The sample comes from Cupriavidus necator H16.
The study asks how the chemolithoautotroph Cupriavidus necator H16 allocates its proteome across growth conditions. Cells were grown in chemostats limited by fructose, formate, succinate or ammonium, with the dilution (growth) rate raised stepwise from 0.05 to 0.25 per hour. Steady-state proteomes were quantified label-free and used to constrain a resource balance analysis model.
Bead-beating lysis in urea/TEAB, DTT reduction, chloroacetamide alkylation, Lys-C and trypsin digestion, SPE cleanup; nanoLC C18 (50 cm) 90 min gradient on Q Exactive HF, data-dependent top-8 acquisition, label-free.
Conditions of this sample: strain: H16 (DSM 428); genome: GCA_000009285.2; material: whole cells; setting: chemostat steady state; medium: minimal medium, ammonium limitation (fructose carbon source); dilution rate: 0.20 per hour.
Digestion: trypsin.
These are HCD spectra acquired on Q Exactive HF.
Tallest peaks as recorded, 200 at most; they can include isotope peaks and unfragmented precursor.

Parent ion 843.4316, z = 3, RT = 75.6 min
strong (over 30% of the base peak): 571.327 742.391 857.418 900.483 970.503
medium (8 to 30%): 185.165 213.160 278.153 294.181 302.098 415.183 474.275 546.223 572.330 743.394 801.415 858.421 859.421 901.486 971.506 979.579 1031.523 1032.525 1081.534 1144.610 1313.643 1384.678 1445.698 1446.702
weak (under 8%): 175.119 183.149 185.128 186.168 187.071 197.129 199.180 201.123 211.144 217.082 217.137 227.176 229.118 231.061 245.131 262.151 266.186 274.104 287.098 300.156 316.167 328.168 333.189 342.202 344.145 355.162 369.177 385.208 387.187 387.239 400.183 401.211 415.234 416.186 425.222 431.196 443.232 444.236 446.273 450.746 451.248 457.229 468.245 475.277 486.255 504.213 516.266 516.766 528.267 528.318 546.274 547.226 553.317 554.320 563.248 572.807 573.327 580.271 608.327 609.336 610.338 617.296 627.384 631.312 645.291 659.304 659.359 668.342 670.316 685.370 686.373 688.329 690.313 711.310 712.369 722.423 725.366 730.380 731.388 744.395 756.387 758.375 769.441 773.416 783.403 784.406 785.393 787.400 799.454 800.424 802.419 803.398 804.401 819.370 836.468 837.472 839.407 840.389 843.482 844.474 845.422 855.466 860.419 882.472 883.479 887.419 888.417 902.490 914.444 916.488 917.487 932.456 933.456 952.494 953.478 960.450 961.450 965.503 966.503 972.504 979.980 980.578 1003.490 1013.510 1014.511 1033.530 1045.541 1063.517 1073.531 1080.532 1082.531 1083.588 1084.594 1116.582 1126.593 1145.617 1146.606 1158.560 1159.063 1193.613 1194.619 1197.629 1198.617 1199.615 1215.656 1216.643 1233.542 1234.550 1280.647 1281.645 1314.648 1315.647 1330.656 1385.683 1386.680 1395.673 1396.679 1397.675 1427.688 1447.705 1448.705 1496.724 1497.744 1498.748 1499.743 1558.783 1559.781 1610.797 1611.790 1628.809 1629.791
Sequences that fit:
#1 LVGDTPFAVMLADDLIDGNPPVMK [0.99]
Modifications: none; Chemical formula: C113H182N26O35S2; Mass error: +1.1 ppm; Share of listed intensity explained: 73%; Order not fixed by the main ion series: L1-V2, G3-D4, P6-F7, P21-V22, M23-K24
Labelled peaks: 278.153 [y2], 474.275 [y4], 571.327 [y5], 685.370 [y6], 742.391 [y7], 857.418 [y8], 970.503 [y9], 1083.588 [y10], 1198.617 [y11], 1313.643 [y12], 1384.678 [y13], 1628.809 [y15], 1158.560 [y22^2], 213.160 [b2], 385.208 [b4], 486.255 [b5], 730.380 [b7], 801.415 [b8], 900.483 [b9], 1031.523 [b10], 1144.610 [b11], 1445.698 [b14], 1558.783 [b15], 668.342 [y6-NH3], 725.366 [y7-NH3], 839.407 [y8-H2O], 840.389 [y8-NH3], 952.494 [y9-H2O], 953.478 [y9-NH3], 1610.797 [y15-H2O], 468.245 [b5-H2O], 712.369 [b7-H2O], 783.403 [b8-H2O], 882.472 [b9-H2O], 1013.510 [b10-H2O], 1126.593 [b11-H2O], 1197.629 [b12-H2O], 1427.688 [b14-H2O], 185.165 [a2], 773.416 [a8], 185.128 [internal LA], 187.071 [internal AD], 197.129 [internal PV], 199.180 [internal LI-CO], 201.123 [internal DL-CO], 217.082 [internal DT], 217.137 [internal ML-CO], 227.176 [internal LI], 229.118 [internal DL], 231.061 [internal DD], 245.131 [internal ML], 274.104 [internal GDT], 287.098 [internal DGN], 294.181 [internal PPV], 300.156 [internal LAD], 302.098 [internal ADD], 316.167 [internal PFA], 328.168 [internal PVM], 342.202 [internal DLI], 344.145 [internal DDL], 400.183 [internal IDGN], 415.183 [internal LADD], 415.234 [internal PFAV], 425.222 [internal PPVM], 431.196 [internal MLAD], 457.229 [internal DDLI], 546.274 [internal PFAVM], 659.359 [internal PFAVML], 186.168 [a2 isotope], 416.186 [internal LADD isotope], 475.277 [y4 isotope], 572.330 [y5 isotope], 686.373 [y6 isotope], 731.388 [b7 isotope], 743.394 [y7 isotope], 744.395 [y7 2nd isotope], 784.406 [b8-H2O isotope], 802.419 [b8 isotope], 858.421 [y8 isotope], 859.421 [y8 2nd isotope], 860.419 [y8 3rd isotope], 883.479 [b9-H2O isotope], 901.486 [b9 isotope], 902.490 [b9 2nd isotope], 971.506 [y9 isotope], 972.504 [y9 2nd isotope], 1014.511 [b10-H2O isotope], 1032.525 [b10 isotope], 1033.530 [b10 2nd isotope], 1084.594 [y10 isotope], 1145.617 [b11 isotope], 1159.063 [y22^2 isotope], 1199.615 [y11 isotope], 1314.648 [y12 isotope], 1315.647 [y12 2nd isotope], 1385.683 [y13 isotope], 1386.680 [y13 2nd isotope], 1446.702 [b14 isotope], 1447.705 [b14 2nd isotope], 1448.705 [b14 3rd isotope], 1559.781 [b15 isotope], 1611.790 [y15-H2O isotope]